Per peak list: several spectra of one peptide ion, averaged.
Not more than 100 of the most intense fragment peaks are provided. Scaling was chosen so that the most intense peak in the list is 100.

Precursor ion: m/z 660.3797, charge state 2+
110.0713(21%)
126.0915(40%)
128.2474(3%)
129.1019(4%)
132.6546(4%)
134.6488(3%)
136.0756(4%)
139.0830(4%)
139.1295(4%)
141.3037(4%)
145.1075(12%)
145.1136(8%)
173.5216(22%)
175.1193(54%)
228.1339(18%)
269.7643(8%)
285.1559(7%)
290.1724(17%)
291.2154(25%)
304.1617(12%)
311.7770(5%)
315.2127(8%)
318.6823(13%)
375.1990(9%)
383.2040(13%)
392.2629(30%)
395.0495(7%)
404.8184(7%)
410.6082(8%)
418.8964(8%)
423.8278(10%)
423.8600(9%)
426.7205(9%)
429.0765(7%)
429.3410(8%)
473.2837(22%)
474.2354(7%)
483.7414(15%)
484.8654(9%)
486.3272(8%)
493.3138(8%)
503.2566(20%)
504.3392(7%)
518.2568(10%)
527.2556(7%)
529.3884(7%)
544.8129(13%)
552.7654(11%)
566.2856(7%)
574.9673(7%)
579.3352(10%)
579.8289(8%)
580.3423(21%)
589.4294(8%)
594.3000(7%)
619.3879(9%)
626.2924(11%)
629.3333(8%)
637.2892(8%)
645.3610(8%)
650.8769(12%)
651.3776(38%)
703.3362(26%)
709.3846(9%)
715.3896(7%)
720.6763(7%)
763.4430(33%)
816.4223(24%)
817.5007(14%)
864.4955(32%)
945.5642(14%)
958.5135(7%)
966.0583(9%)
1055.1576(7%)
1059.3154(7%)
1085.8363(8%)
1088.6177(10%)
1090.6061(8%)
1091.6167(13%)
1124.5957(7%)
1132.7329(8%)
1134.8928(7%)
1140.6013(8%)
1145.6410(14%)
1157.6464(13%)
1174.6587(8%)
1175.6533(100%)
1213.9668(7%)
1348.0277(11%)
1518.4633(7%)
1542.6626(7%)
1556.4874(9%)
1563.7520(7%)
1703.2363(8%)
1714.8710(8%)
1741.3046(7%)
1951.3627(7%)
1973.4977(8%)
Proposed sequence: [iTRAQ4plex]-SK[iTRAQ4plex]LAEQAER [0.99]
Formula: C50[13C]6H98N16[15N]2O18 | Theoretical neutral mass: 1318.7448 Da | Intensity explained: 25% | Bond coverage: 7 of 8 | Source protein: 14-3-3 protein I (14-3-3I, C0H4V6) | Residues: 18-26 | Protein's organism: Plasmodium falciparum
Fragment annotation: y1 (175.12), y2 (304.16), y3 (375.20), y4 (503.26), y6 (703.34), y7 (816.42), y8 (1088.62), y8++ (544.81), b2 (504.34), b5 (817.50), b6 (945.56), b6++ (473.28), b8 (1145.64), b2-H2O (486.33), a3 (589.43), parent-H2O++ (651.38), cleaved tag (145.11)

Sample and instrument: organism=Plasmodium falciparum. For these spectra the fragmentation method was HCD.